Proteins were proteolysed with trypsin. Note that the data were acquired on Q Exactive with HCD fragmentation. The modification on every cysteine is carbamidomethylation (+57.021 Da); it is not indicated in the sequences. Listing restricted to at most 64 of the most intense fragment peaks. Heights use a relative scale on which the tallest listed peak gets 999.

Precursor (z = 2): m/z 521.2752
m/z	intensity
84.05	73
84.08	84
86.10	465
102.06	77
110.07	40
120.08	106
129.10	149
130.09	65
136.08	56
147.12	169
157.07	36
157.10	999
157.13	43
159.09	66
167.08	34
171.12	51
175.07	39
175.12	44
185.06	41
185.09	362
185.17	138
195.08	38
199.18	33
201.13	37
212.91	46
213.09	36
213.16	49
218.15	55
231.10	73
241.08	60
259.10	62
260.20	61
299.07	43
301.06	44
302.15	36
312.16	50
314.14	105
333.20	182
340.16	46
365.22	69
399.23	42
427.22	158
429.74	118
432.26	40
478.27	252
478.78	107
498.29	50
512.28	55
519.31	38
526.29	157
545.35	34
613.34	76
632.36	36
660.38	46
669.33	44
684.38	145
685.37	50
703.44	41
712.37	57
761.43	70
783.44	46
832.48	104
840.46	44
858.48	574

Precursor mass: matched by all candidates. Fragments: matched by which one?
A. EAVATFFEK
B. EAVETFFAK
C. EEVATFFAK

EEVATFFAK, listed as C.

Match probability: 99%
Annotation: 84.05: immonium E-18; 84.08: immonium K-17; 102.06: a1; 120.08: immonium F; 129.10: y1-18; 130.09: y1-17; 147.12: y1; 201.13: y2-17; 218.15: y2; 231.10: a2; 241.08: b2-18; 259.10: b2; 340.16: b3-18; 365.22: y3; 512.28: y4; 613.34: y5; 684.38: y6; 783.44: y7